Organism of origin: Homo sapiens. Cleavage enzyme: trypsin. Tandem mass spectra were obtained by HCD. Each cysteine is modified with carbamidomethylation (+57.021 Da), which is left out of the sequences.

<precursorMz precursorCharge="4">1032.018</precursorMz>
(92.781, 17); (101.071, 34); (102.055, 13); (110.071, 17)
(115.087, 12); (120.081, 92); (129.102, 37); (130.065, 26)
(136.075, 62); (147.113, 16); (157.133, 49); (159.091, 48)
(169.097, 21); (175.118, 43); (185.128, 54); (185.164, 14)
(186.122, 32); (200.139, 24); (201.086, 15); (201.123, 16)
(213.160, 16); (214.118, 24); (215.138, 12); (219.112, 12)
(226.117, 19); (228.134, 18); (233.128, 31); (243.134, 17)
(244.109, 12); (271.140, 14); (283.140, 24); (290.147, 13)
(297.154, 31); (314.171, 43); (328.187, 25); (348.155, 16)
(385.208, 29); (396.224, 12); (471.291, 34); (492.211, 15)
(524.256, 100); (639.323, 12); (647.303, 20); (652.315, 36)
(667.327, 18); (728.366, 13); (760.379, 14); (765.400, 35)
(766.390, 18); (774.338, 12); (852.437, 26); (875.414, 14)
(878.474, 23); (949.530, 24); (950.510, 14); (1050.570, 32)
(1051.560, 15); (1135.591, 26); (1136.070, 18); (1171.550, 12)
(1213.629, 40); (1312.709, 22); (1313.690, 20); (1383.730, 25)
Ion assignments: y1 at 175.118 | y2 at 290.147 | y4 at 524.256 | y5 at 652.315 | y6 at 765.400 | y7 at 878.474 | y8 at 949.530 | y9 at 1050.570 | y10 at 1213.629 | y11 at 1312.709 | y12 at 1383.730 | y21²⁺ at 1135.591 | b2 at 185.128 | b3 at 314.171 | b4 at 385.208 | b6 at 647.303 | b7 at 760.379 | b8 at 875.414 | b11 at 1171.550 | a2 at 157.133 | int(PA) at 169.097 | int(VN-CO) at 186.122 | int(VQ-CO) at 200.139 | int(EA) at 201.086 | int(VN) at 214.118 | int(LE-CO) at 215.138 | int(AF) at 219.112 | int(QP) at 226.117 | int(VQ) at 228.134 | int(LE) at 243.134 | int(WG) at 244.109 | int(GVN) at 271.140 | int(PAN) at 283.140 | int(PAQ) at 297.154 | int(EAF) at 348.155 | int(PANL) at 396.224 | int(PYSGS) at 492.211 | int(PAQWGV) at 639.323 | imm(Q) at 101.071 | imm(E) at 102.055 | imm(H) at 110.071 | imm(F) at 120.081 | imm(Y) at 136.075 | imm(W) at 159.091
Leading candidate: ALEAFDLDPAQWGVNVQPYSGSPANLAVYTALLQPHDR isolated at M+1
Match confidence: 65%
Runners-up: ALEAFDLDPAQWGVNVQPYSGSPAN(+0.98)LAVYTALLQPHDR, probability 15%; ALEAFDLDPAQWGVN(+0.98)VQPYSGSPANLAVYTALLQPHDR, probability 5%
Protein: Serine hydroxymethyltransferase, mitochondrial (SHMT2, P34897) | Position in protein: 123-160 | Protein's organism: Homo sapiens